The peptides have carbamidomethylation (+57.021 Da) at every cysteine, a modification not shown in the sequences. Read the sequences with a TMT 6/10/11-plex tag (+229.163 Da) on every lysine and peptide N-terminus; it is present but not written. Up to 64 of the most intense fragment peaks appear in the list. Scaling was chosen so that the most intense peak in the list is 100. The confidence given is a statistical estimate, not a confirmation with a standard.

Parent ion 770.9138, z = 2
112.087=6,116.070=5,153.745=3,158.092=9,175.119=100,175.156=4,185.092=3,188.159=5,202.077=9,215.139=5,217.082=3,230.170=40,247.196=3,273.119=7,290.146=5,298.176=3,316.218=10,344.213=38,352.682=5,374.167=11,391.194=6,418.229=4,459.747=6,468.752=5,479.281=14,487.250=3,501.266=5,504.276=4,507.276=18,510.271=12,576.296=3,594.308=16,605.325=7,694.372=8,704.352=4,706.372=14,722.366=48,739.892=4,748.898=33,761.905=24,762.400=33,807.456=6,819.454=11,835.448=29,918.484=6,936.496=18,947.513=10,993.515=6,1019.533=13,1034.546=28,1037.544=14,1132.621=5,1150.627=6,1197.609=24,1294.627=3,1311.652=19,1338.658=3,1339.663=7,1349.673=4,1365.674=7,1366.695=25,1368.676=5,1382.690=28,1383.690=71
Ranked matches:
1) NYSQITTLTDR: 0.99
PTMs: only the fixed ones; Monoisotopic mass: 1539.8096 Da; Residues the ladder does not order: none
Peak labels:
| m/z | ion |
|---|---|
| 112.087 | R-NH3 immonium |
| 158.092 | y1-NH3 |
| 175.119 | y1 |
| 215.139 | internal-IT |
| 217.082 | internal-TD |
| 230.170 | tag ion |
| 273.119 | y2-NH3 |
| 290.146 | y2 |
| 316.218 | a1 |
| 344.213 | b1 |
| 374.167 | y3-NH3 |
| 391.194 | y3 |
| 479.281 | a2 |
| 487.250 | y4-NH3 |
| 504.276 | y4 |
| 507.276 | b2 |
| 576.296 | b3-H2O |
| 594.308 | b3 |
| 605.325 | y5 |
| 694.372 | a4 |
| 704.352 | b4-H2O |
| 706.372 | y6 |
| 722.366 | b4 |
| 761.905 | precursor-H2O²⁺ |
| 762.400 | precursor-NH3²⁺ |
| 807.456 | a5 |
| 819.454 | y7 |
| 835.448 | b5 |
| 918.484 | b6-H2O |
| 936.496 | b6 |
| 947.513 | y8 |
| 1019.533 | b7-H2O |
| 1034.546 | y9 |
| 1037.544 | b7 |
| 1132.621 | b8-H2O |
| 1150.627 | b8 |
| 1197.609 | y10 |
| 1349.673 | b10-NH3 |
| 1366.695 | b10 |

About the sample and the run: Sample organism: Chryseobacterium sp. P567. Sample details: strain: WX1; material: cells; time: 24 h; medium: doxycycline degradation medium. Proteolysis was carried out with trypsin. Tandem mass spectra were obtained on Orbitrap Exploris 480 by means of HCD fragmentation.